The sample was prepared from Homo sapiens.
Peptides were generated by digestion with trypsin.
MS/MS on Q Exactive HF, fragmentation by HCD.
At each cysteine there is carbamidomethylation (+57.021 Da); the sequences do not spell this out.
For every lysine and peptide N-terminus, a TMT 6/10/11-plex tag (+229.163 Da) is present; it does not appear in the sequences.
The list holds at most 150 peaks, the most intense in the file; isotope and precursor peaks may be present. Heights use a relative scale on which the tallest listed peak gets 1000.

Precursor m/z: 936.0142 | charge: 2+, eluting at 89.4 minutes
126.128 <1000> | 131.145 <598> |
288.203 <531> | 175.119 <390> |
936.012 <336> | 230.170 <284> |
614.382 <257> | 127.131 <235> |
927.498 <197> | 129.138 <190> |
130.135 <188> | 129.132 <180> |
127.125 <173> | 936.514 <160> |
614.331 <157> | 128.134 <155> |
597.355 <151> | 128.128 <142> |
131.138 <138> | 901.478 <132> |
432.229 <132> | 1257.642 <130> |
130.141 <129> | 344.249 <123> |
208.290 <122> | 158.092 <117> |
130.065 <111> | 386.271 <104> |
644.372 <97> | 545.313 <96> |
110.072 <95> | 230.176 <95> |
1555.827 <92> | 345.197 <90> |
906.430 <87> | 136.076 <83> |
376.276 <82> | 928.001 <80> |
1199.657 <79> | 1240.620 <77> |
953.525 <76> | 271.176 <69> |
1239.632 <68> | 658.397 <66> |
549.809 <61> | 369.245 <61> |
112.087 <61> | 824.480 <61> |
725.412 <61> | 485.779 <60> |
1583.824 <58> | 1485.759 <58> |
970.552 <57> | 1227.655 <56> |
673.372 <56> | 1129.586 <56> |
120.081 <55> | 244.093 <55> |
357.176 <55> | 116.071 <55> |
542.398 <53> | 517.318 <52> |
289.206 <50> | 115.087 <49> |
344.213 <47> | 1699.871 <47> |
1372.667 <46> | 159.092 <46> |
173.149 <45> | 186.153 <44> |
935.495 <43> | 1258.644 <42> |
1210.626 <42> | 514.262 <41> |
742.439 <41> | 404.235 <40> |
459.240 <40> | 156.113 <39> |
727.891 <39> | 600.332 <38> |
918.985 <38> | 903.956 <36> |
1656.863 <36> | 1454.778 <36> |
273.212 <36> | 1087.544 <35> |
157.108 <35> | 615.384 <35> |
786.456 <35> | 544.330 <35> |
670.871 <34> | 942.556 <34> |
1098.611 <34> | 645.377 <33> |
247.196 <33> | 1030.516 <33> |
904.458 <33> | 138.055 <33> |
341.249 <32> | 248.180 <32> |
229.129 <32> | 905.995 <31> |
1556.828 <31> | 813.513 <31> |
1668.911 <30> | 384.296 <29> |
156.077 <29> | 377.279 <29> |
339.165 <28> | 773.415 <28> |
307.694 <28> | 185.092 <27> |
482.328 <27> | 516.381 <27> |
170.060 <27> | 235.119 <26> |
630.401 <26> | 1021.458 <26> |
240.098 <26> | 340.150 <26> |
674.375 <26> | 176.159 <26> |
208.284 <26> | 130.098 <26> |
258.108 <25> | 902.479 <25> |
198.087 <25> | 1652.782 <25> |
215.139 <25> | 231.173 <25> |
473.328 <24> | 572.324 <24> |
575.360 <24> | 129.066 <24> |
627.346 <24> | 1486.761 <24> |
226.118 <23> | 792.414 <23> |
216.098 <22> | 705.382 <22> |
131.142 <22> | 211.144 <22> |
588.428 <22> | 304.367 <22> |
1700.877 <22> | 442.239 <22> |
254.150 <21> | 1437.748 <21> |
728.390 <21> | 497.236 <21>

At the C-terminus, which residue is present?
Residue: arginine (R).

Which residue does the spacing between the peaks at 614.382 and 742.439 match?
Measured gap 128.057 versus residue mass 128.059: a match to glutamine (Q).

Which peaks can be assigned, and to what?
175.119 y1 +R; 288.203 y2 +L; 644.372 y5 +LNE; 773.415 y6 +E; 901.478 y7 +Q; 1030.516 y8 +E; 1129.586 y9 +V; 1257.642 y10 +Q; 1372.667 y11 +D; 1485.759 y12 +L; 386.271 b1 +R; 614.382 b3 +LD; 742.439 b4 +Q; 970.552 b6 +VE; 485.779 b6(2+); 1098.611 b7 +Q; 549.809 b7(2+); 1227.655 b8 +E; 614.331 b8(2+); 670.871 b9(2+) +L; 1454.778 b10 +N; 727.891 b10(2+); 1583.824 b11 +E; 792.414 b11(2+); 157.108 y1-18; 158.092 y1-17; 271.176 y2-17; 514.262 y4-17; 627.346 y5-17; 442.239 y7-18(2+); 1239.632 y10-18; 1240.620 y10-17; 482.328 b2-17; 597.355 b3-17; 725.412 b4-17; 824.480 b5-17; 953.525 b6-17; 1210.626 b8-17; 1437.748 b10-17; 942.556 a6; 1199.657 a8; 1555.827 a11; 927.498 precursor-17(2+); 936.012 precursor(2+); 216.098 int DQ-28; 240.098 int EQ-18; 244.093 int DQ; 258.108 int EQ; 357.176 int LDQ; 112.087 imm(R-17); 230.170 cleaved tag; 126.128 reporter; 127.125 reporter; 127.131 reporter; 128.128 reporter; 128.134 reporter; 129.132 reporter; 129.138 reporter; 130.135 reporter; 130.141 reporter; 131.138 reporter; 131.142 reporter; 131.145 reporter; 231.173 cleaved tag isotope; 289.206 y2 isotope; 615.384 b3 isotope; 645.377 y5 isotope; 728.390 b10(2+) isotope; 902.479 y7 isotope; 928.001 precursor-17(2+) isotope; 936.514 precursor(2+) isotope; 1258.644 y10 isotope; 1486.761 y12 isotope; 1556.828 a11 isotope

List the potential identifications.
RLDQVEQELNELR [0.99]
Further peaks fit a co-eluting peptide: DSLLQDGEFSM(+15.99)DLR (2+, m/z 935.96): 432.229 b2; 545.313 b3; 658.397 b4; 786.456 b5; 1087.544 b8